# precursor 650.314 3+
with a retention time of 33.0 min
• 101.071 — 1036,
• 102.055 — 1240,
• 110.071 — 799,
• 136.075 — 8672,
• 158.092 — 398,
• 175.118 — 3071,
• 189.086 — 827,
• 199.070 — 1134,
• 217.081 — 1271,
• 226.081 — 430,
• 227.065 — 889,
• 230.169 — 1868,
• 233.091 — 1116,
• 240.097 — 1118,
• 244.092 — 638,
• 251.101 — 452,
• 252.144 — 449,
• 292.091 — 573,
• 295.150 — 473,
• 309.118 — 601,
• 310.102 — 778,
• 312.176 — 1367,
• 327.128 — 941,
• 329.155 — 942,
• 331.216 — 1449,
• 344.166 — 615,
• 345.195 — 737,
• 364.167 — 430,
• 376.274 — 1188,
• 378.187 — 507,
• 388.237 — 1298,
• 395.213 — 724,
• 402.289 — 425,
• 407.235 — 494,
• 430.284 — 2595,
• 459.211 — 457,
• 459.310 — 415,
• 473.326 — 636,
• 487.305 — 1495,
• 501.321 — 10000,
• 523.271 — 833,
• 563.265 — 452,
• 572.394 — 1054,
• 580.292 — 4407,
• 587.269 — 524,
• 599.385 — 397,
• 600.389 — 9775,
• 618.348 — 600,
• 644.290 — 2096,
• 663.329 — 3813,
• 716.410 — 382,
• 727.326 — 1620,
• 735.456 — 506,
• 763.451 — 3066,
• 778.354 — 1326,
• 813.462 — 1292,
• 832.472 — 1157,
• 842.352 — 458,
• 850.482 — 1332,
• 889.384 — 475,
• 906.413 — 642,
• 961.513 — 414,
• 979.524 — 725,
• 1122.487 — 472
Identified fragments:
  175.118 y1 +R
  312.176 y2 +H
  459.211 y3 +M[Oxidation]
  587.269 y4 +Q
  644.290 y5 +G
  727.326 y6 +T[Dehydrated]
  364.167 y6^2
  842.352 y7 +D
  331.216 b1 +[TMT6plex]-T
  430.284 b2 +V
  501.321 b3 +A
  600.389 b4 +V
  763.451 b5 +Y
  850.482 b6 +S
  979.524 b7 +E
  158.092 y1-NH3
  295.150 y2-NH3
  395.213 y3-CH4SO
  523.271 y4-CH4SO
  580.292 y5-CH4SO
  663.329 y6-CH4SO
  778.354 y7-CH4SO
  906.413 y8-CH4SO
  1122.487 y10-CH4SO
  832.472 b6-H2O
  961.513 b7-H2O
  402.289 a2
  473.326 a3
  572.394 a4
  735.456 a5
  189.086 int(SE-CO)
  199.070 int(DT[Dehydrated])
  217.081 int(SE)
  233.091 int(YS-H2O)
  244.092 int(QD)
  251.101 int(YS)
  309.118 int(QDT[Dehydrated]-H2O)
  327.128 int(QDT[Dehydrated])
  101.071 immonium Q
  102.055 immonium E
  110.071 immonium H
  136.075 immonium Y
  230.169 tag ion
Rank 1: [TMT6plex]-TVAVYSEQDT[Dehydrated]GQM[Oxidation]HR
Match confidence: 90%
Modifications: a TMT 6/10/11-plex tag on the N-terminus, dehydration on T10 and oxidation on M13
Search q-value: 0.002
Measured neutral mass: 1947.920 Da
Stretches of unproven order: none

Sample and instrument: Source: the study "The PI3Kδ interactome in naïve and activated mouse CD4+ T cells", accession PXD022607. The specimen is from Mus musculus. Experimental condition: material: CD4+ T cell blasts; extract: streptavidin affinity purification; mixed: p110δ-AviTag vs control pull-down, unstimulated vs TCR-stimulated. Proteins were cut into peptides with trypsin. Instrument used: Q Exactive Plus. Fragmentation used: HCD.